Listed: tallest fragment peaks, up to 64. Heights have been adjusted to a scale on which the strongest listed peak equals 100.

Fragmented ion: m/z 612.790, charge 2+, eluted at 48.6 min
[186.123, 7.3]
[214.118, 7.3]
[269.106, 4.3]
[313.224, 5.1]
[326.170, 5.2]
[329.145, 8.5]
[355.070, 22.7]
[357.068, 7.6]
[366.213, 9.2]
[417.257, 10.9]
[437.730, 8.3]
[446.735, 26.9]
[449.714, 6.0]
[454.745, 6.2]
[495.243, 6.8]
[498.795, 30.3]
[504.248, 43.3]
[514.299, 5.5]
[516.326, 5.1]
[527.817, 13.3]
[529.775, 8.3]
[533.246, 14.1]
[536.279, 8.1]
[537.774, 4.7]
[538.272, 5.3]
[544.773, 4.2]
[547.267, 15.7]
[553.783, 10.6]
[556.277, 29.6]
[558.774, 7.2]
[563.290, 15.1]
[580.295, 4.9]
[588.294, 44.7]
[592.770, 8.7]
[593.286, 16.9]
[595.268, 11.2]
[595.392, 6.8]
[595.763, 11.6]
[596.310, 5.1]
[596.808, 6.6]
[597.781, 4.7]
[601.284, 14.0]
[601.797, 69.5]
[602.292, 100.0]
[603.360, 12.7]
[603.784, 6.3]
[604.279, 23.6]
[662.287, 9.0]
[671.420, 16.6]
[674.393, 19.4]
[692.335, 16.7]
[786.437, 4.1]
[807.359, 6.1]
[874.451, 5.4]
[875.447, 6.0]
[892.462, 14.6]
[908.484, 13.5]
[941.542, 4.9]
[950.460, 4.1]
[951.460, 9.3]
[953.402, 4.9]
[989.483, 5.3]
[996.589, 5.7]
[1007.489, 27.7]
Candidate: NFRN[+0.9840]EGFSPR 65%; alternatively another sequence or form 35%
Observed mass: 1223.565 Da
Interpreted peaks: 533.246 = b4, 563.290 = y5, 603.784 = prec-H2O(2+), 604.279 = prec-NH3(2+), 662.287 = b5, 692.335 = y6, 807.359 = y7, 953.402 = b8

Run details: Sample details: organism: acid mine drainage microbial community; material: biofilm; time: time point 0; setting: laboratory bioreactor, 40 °C, aerobic. The digestion used trypsin. Acquisition: CID on LTQ Orbitrap Velos.